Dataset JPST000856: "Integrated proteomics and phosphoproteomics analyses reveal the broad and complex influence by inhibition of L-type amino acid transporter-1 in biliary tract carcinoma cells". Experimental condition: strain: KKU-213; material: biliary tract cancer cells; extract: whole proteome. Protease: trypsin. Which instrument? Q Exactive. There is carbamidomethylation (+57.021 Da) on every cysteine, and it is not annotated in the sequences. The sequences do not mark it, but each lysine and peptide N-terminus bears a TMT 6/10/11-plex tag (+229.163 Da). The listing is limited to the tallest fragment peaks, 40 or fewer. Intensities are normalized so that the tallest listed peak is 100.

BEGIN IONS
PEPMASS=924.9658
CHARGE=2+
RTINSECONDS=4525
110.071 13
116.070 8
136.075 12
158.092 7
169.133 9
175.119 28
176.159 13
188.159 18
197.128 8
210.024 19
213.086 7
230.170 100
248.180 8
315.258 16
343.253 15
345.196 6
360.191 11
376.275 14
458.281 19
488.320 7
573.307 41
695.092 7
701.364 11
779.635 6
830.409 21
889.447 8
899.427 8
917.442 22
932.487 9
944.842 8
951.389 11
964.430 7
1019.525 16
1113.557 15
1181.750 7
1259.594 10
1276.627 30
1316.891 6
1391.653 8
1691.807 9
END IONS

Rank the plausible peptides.
1. LDDQESPVYAAQQR: 0.99

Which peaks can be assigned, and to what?
y1	175.119
y8	932.487
y9	1019.525
y12	1391.653
b1	343.253
b2	458.281
b3	573.307
b4	701.364
b5	830.409
b6	917.442
b8	1113.557
b9	1276.627
y1-NH3	158.092
b6-H2O	899.427
b9-NH3	1259.594
a1	315.258
a6	889.447
int. PV-CO	169.133
int. PV	197.128
int. PVY	360.191
Imm-Y	136.075
intact tag	230.170

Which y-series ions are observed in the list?
y1, y8, y9 and y12.

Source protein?
Paired amphipathic helix protein Sin3a (SIN3A, Q96ST3), residues 5 to 18.